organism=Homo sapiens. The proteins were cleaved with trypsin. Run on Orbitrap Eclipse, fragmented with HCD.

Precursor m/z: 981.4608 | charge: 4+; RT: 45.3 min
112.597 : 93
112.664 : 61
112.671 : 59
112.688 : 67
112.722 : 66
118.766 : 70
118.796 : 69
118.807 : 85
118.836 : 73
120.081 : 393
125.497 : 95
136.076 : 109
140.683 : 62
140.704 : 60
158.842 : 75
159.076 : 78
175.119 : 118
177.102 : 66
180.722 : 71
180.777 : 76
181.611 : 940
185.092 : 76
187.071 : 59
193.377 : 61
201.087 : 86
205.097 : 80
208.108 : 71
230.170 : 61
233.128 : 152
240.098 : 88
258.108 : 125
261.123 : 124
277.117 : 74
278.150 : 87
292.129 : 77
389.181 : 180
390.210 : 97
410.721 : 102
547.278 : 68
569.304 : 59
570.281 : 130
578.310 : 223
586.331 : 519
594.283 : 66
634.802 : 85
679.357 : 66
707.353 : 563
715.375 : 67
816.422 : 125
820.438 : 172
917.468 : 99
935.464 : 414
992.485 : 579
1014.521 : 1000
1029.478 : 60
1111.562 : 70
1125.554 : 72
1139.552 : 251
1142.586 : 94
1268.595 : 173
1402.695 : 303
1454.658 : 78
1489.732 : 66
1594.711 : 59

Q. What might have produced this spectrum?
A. (+304.21)-SGEELDGFEGEASSTSMISGASSPYQPTTEPVSQR - secure

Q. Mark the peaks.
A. {"120.081": "immonium F", "136.076": "immonium Y", "159.076": "int. AS", "175.119": "y1+", "177.102": "int. GF-CO", "185.092": "int. SP", "187.071": "int. GE", "201.087": "int. EA", "205.097": "int. GF", "233.128": "int. PY-CO", "240.098": "int. GEA-H2O", "258.108": "int. GEA", "261.123": "int. PY", "277.117": "int. FE", "292.129": "int. YQ", "389.181": "int. PYQ", "390.210": "y3+", "569.304": "y5-NH3+", "578.310": "b3+", "586.331": "y5+", "679.357": "a4+", "707.353": "b4+", "715.375": "y6+", "816.422": "y7+", "820.438": "b5+", "917.468": "y8+", "935.464": "b6+", "992.485": "b7+", "1014.521": "y9+", "1111.562": "a8+", "1125.554": "y10-NH3+", "1139.552": "b8+", "1142.586": "y10+", "1268.595": "b9+", "1402.695": "y12+", "1454.658": "b11+", "1489.732": "y13+", "1594.711": "b13-H2O+"}

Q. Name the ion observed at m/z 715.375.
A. For m/z 715.375, the assignment is y6+: the last 6 residues (EPVSQR), charge 1+.

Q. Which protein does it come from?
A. CKLF-like MARVEL transmembrane domain-containing protein 4 (CMTM4, Q8IZR5), residues 3 to 37.